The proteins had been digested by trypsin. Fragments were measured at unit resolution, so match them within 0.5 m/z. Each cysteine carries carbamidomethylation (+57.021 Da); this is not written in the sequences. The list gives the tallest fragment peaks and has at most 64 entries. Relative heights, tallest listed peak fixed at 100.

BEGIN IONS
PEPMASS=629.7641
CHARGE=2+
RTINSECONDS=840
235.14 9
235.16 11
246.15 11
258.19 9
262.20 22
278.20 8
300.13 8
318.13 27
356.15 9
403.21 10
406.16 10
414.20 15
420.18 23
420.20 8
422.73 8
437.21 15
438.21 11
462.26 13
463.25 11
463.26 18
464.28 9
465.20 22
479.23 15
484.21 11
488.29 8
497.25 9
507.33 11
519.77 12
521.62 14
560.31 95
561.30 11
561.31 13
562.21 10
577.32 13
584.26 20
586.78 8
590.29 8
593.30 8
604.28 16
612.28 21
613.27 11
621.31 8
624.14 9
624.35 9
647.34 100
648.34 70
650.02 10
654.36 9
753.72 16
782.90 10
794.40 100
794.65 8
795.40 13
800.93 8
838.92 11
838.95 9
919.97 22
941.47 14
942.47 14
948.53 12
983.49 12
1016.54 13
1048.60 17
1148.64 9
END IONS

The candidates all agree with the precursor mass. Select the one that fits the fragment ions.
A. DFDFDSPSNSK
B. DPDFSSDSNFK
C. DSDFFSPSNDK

Candidate C: DSDFFSPSNDK. Matched b and y ions per candidate: 0 for A, 1 for B and 9 for C.

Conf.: confident
Matched peaks:
y2 262.20
b3-H2O 300.13
b3 318.13
a4 437.21
y4 463.26
b4 465.20
y5 560.31
y5 isotope 561.30
a5 584.26
b5 612.28
y6 647.34
y7 794.40
y8 941.47